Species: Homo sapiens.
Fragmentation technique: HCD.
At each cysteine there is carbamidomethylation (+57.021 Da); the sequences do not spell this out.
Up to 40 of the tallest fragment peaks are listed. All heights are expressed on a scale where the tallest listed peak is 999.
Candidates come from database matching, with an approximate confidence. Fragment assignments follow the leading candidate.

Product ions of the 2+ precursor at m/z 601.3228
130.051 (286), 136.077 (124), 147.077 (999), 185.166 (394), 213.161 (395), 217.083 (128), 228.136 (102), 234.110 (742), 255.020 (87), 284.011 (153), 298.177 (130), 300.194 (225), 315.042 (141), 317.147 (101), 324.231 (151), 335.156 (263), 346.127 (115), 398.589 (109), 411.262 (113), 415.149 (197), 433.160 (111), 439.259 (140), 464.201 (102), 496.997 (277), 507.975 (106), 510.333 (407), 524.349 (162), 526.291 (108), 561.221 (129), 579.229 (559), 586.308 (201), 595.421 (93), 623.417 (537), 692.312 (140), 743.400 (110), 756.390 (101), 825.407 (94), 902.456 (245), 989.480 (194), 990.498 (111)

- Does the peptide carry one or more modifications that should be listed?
  Modifications to report: none.

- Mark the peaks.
  147.077: y1 +Q | 234.110: y2 +S | 335.156: y3 +T | 464.201: y4 +E | 579.229: y5 +D | 692.312: y6 +I | 902.456: y8 +PL | 989.480: y9 +S | 213.161: b2 +IV | 300.194: b3 +S | 510.333: b5 +PL | 623.417: b6 +I | 130.051: y1-NH3 | 217.083: y2-NH3 | 317.147: y3-H2O | 561.221: y5-H2O | 185.166: a2 | 595.421: a6 | 298.177: internal SPL | 324.231: internal PLI | 346.127: internal DET | 411.262: internal SPLI | 433.160: internal DETS | 439.259: internal PLID

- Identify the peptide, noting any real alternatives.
  * IVSPLIDETSQ, 99%

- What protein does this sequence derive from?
  Dual specificity calcium/calmodulin-dependent 3',5'-cyclic nucleotide phosphodiesterase 1C (PDE1C, Q14123), residues 449 to 459.

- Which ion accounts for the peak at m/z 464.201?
  The identity of the m/z 464.201 peak is y4: the last 4 residues (ETSQ), charge 1+.